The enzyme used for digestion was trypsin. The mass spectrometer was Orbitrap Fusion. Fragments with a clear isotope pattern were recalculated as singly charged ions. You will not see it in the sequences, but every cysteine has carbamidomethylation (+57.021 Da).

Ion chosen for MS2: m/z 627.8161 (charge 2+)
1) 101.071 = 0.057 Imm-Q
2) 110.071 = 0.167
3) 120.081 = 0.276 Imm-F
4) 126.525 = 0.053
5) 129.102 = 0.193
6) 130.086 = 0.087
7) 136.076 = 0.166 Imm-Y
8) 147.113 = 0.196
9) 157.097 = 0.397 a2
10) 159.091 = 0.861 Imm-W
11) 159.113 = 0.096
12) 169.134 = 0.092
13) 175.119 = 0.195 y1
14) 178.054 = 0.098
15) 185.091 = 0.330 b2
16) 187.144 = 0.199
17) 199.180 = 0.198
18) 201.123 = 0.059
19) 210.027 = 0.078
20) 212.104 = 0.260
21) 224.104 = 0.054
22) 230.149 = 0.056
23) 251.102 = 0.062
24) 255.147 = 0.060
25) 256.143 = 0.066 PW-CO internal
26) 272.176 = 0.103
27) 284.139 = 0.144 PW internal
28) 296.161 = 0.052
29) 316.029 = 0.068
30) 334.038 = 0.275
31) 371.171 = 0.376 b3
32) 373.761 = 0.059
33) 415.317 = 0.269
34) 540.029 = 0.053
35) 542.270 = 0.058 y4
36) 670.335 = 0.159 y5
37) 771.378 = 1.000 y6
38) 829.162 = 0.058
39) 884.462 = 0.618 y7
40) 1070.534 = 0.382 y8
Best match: SPWLTQGYFR
How sure: firm, 99%
Mods: none
Monoisotopic mass: 1253.6193 Da
Error: -1.3 ppm
Matched intensity: 63%
Bonds covered: 6 of 9
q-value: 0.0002